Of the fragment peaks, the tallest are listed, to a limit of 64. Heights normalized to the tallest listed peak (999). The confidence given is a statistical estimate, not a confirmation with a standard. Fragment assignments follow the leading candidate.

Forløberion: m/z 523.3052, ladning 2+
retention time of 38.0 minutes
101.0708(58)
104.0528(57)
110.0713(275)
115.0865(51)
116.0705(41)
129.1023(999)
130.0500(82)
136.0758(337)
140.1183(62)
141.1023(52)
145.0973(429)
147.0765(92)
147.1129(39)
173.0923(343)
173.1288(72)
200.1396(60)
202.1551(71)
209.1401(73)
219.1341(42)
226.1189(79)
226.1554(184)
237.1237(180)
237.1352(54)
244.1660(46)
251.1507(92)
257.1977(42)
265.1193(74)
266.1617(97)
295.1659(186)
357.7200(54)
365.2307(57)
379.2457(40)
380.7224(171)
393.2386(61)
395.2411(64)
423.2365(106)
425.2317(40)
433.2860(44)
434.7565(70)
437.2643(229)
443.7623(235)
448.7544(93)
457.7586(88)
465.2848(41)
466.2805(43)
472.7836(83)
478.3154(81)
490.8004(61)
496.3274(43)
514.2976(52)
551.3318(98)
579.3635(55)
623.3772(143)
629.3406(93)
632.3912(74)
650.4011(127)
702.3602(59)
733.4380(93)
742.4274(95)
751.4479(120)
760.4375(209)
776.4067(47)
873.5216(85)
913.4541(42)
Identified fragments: immonium H (110.0713), immonium Y (136.0758), a2+ (145.0973), b2+ (173.0923), int TY-CO (237.1237), int LH (251.1507), int TY (265.1193), int HK (266.1617), y2+ (295.1659), int HKV (365.2307), int LHK (379.2457), y6++ (380.7224), a4+ (395.2411), b4+ (423.2365), y7++ (437.2643), b8-H2O++ (448.7544), b8++ (457.7586), int HKVT (466.2805), y8++ (472.7836), int LHKV (478.3154), precursor-H2O++ (514.2976), b5+ (551.3318), y5+ (623.3772), b6-H2O+ (632.3912), b6+ (650.4011), b7-H2O+ (733.4380), y6-H2O+ (742.4274), b7+ (751.4479), y6+ (760.4375), y7+ (873.5216)
Sequences that fit:
* TALHKVTYL	99%
Modifications: none
Elemental formula: C49H80N12O13
Calculated monoisotopic mass: 1044.5968 Da
Explained intensity: 57%
Bonds covered: 8 of 8
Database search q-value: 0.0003
Observed mass: 1044.596 Da

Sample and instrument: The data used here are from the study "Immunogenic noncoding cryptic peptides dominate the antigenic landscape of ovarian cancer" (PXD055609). Sample origin: Homo sapiens. Conditions of this sample: clinical group: metastatic ovarian cancer; extract: HLA class I immunopeptidome. Undigested sample; no protease applied. Measured on Orbitrap Eclipse (HCD).